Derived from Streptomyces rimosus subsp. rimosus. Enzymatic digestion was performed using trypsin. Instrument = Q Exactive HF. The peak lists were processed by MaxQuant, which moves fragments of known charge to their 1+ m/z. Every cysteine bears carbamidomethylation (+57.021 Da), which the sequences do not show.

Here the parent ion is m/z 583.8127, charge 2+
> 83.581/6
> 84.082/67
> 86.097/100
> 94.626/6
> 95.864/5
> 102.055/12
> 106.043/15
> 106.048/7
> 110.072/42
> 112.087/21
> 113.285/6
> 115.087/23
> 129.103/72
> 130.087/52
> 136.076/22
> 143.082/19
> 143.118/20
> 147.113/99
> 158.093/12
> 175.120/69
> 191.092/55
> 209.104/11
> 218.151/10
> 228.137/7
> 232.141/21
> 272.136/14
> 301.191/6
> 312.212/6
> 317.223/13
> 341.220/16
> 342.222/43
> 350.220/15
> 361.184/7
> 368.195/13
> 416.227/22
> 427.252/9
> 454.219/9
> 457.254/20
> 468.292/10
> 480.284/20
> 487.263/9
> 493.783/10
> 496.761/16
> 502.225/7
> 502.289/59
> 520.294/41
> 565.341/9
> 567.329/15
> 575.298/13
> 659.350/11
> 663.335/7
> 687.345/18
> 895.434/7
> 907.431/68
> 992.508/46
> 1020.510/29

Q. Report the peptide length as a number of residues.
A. 10 residues in total.

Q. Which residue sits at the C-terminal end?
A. The residue is lysine (K).

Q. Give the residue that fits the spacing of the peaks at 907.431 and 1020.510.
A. Measured gap 113.079 versus residue mass 113.084: a match to leucine or isoleucine (L/I).

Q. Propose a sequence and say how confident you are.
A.
  RKGDTEYGIK: 99%

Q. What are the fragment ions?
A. 84.08 Imm-K-NH3; 86.10 Imm-L/I; 102.06 Imm-E; 112.09 Imm-R-NH3; 129.10 y1-H2O; 130.09 y1-NH3; 136.08 Imm-Y; 147.11 y1; 317.22 y3; 454.22 b8++; 457.25 b4; 480.28 y4; 496.76 y9-H2O++; 575.30 parent-NH3++; 659.35 a6; 687.35 b6; 907.43 b8; 992.51 y9-H2O; 1020.51 b9

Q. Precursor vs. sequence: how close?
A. Theoretical m/z = 583.8118, thus error = +1.5 ppm.

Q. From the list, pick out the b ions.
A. b4, b6, b8 and b9.

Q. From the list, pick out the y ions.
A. y1, y3 and y4.